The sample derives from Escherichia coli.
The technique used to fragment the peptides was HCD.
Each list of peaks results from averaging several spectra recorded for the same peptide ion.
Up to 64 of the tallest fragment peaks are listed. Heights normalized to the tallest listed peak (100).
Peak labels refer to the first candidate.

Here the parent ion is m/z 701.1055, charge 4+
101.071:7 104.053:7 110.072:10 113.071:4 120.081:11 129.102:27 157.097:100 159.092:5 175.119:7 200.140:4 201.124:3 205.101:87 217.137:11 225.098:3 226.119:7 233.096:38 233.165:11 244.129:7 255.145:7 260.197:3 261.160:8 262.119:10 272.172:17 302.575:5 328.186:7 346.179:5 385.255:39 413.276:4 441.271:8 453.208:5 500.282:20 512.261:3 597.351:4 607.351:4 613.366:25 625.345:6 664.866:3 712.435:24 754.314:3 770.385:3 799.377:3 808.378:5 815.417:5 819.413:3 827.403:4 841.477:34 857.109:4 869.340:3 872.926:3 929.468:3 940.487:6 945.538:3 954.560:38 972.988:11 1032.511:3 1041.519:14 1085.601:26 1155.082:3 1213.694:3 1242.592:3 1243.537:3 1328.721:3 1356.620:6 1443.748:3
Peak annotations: 175.119 y(1), 272.172 y(2), 385.255 y(3), 500.282 y(4), 613.366 y(5), 712.435 y(6), 841.477 y(7), 954.560 y(8), 1085.601 y(9), 1213.694 y(10), 607.351 y(10)^2+, 1328.721 y(11), 664.866 y(11)^2+, 1443.748 y(12), 815.417 y(13)^2+, 872.926 y(14)^2+, 929.468 y(15)^2+, 972.988 y(16)^2+, 1041.519 y(17)^2+, 1155.082 y(19)^2+, 770.385 y(19)^3+, 819.413 y(20)^3+, 857.109 y(21)^3+, 233.096 b(2), 346.179 b(3), 255.145 y(2)-NH3, 1032.511 y(17)-H2O^2+, 205.101 a(2), 201.124 int(SL), 225.098 int(HS), 233.165 int(LF-CO), 244.129 int(DK), 261.160 int(LF), 262.119 int(FN), 328.186 int(VLD), 441.271 int(VLDI), 453.208 int(HSLD), 512.261 int(FNIH), 104.053 M immonium, 110.072 H immonium, 120.081 F immonium, 159.092 W immonium
Peptide candidates:
- TMLFNIHSLDWDDKMLEVLDIPR	near certain
Mods: none; Chemical formula: C126H197N31O37S2; Stretches of unproven order: T1-M2, N5-I6